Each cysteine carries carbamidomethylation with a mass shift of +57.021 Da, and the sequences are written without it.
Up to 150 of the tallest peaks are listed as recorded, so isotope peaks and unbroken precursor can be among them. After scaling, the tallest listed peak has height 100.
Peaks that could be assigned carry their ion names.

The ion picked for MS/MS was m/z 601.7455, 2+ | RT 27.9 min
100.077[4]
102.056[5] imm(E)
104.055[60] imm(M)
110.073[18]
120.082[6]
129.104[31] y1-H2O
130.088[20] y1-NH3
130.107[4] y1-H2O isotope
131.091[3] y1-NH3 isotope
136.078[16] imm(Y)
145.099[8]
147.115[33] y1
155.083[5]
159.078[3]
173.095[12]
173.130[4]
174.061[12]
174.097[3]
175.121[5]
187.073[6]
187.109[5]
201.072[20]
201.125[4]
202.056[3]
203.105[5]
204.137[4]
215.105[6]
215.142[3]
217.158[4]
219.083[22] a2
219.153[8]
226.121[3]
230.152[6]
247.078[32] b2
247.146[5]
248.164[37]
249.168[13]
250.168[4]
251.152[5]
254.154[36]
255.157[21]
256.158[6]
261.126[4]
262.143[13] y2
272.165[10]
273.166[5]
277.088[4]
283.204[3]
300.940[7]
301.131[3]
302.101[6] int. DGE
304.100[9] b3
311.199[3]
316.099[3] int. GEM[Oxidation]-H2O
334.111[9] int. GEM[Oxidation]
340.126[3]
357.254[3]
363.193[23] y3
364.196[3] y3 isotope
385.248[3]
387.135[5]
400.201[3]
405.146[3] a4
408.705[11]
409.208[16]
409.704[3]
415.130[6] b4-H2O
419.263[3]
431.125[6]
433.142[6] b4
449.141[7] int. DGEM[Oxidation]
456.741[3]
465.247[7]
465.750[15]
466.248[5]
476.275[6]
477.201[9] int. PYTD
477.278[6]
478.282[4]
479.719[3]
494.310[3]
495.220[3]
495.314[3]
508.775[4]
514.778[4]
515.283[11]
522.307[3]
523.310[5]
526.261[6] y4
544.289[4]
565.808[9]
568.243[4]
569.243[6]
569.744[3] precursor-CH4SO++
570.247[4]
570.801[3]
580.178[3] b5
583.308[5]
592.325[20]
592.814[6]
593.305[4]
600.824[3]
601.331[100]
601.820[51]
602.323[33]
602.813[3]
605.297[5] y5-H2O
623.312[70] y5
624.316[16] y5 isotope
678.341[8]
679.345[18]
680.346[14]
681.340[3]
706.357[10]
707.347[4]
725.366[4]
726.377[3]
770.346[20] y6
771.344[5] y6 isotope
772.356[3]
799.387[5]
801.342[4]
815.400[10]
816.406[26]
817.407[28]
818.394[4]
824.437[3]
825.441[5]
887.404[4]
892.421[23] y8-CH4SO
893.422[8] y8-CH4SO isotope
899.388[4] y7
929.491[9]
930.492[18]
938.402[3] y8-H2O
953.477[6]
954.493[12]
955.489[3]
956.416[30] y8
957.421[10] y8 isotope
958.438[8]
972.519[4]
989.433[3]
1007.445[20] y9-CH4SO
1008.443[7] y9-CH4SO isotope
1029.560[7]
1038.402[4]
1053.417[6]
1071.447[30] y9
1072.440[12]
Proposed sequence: MDGEM[Oxidation]PYTDK
Match confidence: 99%
PTMs: oxidation on M5; Molecular formula: C49H75N11O20S2; Calculated mass: 1201.4631 Da; Backbone bonds with an ion: 9 of 9; Source protein: DNA-binding protein (BTBSAS_100025, A0A291BV87); Organism: Brochothrix thermosphacta

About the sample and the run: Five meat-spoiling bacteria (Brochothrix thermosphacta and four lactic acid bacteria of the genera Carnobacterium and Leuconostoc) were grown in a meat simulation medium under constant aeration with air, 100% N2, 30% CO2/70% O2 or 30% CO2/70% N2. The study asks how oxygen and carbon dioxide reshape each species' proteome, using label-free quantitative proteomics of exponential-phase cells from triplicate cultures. Experimental condition: material: bacterial cells; medium: meat simulation medium; time: exponential growth phase. Digestion of the proteins employed trypsin. Mass spectrometer Q Exactive HF-X, fragmentation HCD.